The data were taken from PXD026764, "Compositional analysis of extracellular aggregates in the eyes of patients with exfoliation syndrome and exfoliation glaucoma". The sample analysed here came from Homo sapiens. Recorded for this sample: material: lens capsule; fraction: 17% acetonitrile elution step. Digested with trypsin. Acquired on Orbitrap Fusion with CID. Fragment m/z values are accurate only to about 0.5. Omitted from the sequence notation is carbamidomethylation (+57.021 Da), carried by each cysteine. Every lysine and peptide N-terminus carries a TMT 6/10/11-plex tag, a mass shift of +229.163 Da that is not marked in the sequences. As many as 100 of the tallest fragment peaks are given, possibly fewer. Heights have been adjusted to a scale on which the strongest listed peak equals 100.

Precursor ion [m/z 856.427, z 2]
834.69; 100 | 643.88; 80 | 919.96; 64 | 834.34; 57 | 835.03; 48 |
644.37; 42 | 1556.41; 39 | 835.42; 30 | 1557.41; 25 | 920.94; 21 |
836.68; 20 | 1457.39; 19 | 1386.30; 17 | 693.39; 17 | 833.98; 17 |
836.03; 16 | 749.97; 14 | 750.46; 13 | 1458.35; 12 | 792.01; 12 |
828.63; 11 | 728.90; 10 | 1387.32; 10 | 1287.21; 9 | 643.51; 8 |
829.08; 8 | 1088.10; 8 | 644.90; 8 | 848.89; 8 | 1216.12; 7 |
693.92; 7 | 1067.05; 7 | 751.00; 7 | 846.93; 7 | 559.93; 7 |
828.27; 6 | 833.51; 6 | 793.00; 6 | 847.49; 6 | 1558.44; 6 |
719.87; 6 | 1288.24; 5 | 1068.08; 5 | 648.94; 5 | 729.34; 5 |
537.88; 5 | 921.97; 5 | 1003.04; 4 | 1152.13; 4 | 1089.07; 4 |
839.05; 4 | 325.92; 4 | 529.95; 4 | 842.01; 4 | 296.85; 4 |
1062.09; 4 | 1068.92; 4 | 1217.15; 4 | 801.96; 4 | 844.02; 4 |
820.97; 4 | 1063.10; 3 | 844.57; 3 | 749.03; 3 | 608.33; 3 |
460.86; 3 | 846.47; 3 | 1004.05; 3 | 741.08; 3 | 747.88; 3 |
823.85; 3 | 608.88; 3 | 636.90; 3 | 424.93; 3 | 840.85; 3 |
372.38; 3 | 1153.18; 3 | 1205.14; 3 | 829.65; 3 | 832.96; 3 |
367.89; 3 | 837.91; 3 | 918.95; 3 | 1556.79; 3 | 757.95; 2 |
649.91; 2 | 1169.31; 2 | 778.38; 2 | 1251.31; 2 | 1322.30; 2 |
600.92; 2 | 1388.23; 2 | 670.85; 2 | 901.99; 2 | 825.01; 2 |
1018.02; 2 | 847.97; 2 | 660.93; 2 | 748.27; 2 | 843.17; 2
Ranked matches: {"CAVCEAPAQAVAVH": "fairly confident, 90%"}
Mods: only the fixed ones
Chemical formula: C69[13C]4H119N20[15N]O22S2
Theoretical neutral mass: 1710.8385 Da
Explained intensity: 27%
Bond coverage: 11 of 13
Neutral mass: 1710.839 Da
Annotated peaks: 325.92 is y3, 424.93 is y4, 460.86 is b2, 559.93 is b3, 719.87 is b4, 792.01 is y8, 793.00 is y8 iso1, 820.97 is a5, 901.99 is b6-H2O, 919.96 is b6, 920.94 is b6 iso1, 1088.10 is b8, 1089.07 is b8 iso1, 1152.13 is y11, 1153.18 is y11 iso1, 1216.12 is b9, 1217.15 is b9 iso1, 1251.31 is y12, 1287.21 is b10, 1288.24 is b10 iso1, 1322.30 is y13, 1386.30 is b11, 1387.32 is b11 iso1, 1457.39 is b12, 1458.35 is b12 iso1, 1556.41 is b13